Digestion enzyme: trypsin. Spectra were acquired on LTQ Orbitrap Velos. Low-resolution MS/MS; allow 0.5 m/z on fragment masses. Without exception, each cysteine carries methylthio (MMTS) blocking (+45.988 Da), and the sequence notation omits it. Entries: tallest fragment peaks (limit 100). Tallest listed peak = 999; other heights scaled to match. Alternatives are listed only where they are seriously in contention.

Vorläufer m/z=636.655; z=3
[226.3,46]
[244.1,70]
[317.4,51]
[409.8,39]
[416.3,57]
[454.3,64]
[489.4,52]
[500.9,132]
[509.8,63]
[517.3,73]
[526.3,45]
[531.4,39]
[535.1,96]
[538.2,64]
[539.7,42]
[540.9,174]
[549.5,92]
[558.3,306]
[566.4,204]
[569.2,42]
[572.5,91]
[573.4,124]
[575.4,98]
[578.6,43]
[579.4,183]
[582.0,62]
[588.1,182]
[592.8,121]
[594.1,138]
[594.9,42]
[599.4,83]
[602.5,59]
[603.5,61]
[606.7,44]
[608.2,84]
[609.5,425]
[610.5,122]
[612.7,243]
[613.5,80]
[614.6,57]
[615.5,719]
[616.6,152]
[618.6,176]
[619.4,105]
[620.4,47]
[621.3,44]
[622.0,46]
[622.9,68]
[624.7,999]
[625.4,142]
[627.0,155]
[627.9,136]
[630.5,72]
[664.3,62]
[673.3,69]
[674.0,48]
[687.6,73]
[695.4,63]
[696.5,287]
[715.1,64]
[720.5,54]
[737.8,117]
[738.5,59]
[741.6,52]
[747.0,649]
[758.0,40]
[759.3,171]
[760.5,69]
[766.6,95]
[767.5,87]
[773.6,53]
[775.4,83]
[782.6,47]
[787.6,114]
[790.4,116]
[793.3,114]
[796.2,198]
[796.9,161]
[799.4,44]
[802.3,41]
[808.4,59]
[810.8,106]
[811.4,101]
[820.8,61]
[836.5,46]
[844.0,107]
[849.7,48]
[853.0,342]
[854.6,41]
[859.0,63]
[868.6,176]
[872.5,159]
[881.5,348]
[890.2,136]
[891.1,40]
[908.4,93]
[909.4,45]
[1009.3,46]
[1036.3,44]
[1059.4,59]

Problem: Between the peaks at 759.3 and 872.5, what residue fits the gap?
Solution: Gap 113.2: leucine or isoleucine (L/I), residue mass 113.1.

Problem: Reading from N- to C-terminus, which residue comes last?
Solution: Lysine, written K.

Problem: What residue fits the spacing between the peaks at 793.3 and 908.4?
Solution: The gap is 115.1, which matches aspartate (D), residue mass 115.0.

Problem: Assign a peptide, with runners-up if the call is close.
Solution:
#1 ATDKTFEDKLM(ox)SAHLGK (very high)

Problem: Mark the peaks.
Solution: 416.3 [b4], 454.3 [y4], 500.9 [y9++], 517.3 [b5], 558.3 [y10++], 566.4 [b10-H2O++], 575.4 [b10++], 588.1 [b16+++], 622.9 [y11++], 664.3 [b6], 696.5 [y12++], 747.0 [y13++], 759.3 [y7], 775.4 [b7-H2O], 787.6 [b14-H2O++], 793.3 [b7], 796.2 [b14++], 811.4 [y14++], 844.0 [b15-H2O++], 853.0 [b15++], 868.6 [y15++], 872.5 [y8], 881.5 [b16++], 908.4 [b8], 909.4 [b8 iso1]

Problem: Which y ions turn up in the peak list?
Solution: y4, y7, y8, y9, y10, y11, y12, y13, y14 and y15.

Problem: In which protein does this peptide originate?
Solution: Myosin heavy chain, muscle (BEMITA_LOCUS1370, A0A9P0A0Z4), residues 544 to 560.

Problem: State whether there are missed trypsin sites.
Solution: Missed after K4 and K9; count 2.